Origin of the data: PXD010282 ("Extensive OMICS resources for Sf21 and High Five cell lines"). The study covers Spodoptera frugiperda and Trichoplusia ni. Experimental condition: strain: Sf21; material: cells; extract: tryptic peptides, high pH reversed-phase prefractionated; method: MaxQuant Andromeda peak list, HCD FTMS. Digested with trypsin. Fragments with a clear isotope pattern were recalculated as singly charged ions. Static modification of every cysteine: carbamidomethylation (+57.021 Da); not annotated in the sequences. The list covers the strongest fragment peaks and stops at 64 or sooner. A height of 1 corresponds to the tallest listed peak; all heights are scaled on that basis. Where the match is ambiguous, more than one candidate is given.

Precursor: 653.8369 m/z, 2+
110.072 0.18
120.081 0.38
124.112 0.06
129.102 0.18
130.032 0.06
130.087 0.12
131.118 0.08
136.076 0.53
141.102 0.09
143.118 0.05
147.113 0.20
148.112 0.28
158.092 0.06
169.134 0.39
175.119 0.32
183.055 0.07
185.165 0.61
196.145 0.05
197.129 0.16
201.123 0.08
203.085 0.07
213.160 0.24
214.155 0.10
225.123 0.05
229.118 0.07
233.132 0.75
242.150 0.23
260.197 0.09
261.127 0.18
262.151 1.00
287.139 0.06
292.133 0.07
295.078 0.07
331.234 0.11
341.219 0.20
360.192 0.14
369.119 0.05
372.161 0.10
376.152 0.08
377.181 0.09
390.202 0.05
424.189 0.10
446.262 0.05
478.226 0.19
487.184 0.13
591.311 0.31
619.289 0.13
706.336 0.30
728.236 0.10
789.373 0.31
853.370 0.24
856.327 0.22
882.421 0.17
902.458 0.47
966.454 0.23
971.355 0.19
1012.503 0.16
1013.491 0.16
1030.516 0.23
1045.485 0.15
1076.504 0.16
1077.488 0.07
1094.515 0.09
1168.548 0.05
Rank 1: VLQLM(ox)DLTDSR
Assignment confidence: secure
Close rivals: none close
Modifications: oxidation on M5; Chemical formula: C54H95N15O20S; Precursor error: -0.5 ppm; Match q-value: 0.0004; Neutral mass: 1305.659 Da
Assignments:
110.072 0.18 ?
120.081 0.38 ?
124.112 0.06 ?
129.102 0.18 ?
130.032 0.06 ?
130.087 0.12 ?
131.118 0.08 ?
136.076 0.53 ?
141.102 0.09 ?
143.118 0.05 ?
147.113 0.20 ?
148.112 0.28 ?
158.092 0.06 y1-NH3
169.134 0.39 ?
175.119 0.32 y1
183.055 0.07 ?
185.165 0.61 a2
196.145 0.05 ?
197.129 0.16 ?
201.123 0.08 ?
203.085 0.07 ?
213.160 0.24 b2
214.155 0.10 ?
225.123 0.05 ?
229.118 0.07 ?
233.132 0.75 ?
242.150 0.23 ?
260.197 0.09 ?
261.127 0.18 ?
262.151 1.00 y2
287.139 0.06 ?
292.133 0.07 ?
295.078 0.07 ?
331.234 0.11 ?
341.219 0.20 b3
360.192 0.14 ?
369.119 0.05 ?
372.161 0.10 ?
376.152 0.08 internal LM(ox)D
377.181 0.09 y3
390.202 0.05 ?
424.189 0.10 ?
446.262 0.05 ?
478.226 0.19 y4
487.184 0.13 ?
591.311 0.31 y5
619.289 0.13 ?
706.336 0.30 y6
728.236 0.10 ?
789.373 0.31 y7-CH4SO
853.370 0.24 y7
856.327 0.22 ?
882.421 0.17 ?
902.458 0.47 y8-CH4SO
966.454 0.23 y8
971.355 0.19 ?
1012.503 0.16 ?
1013.491 0.16 ?
1030.516 0.23 y9-CH4SO
1045.485 0.15 ?
1076.504 0.16 y9-H2O
1077.488 0.07 y9-NH3
1094.515 0.09 y9
1168.548 0.05 ?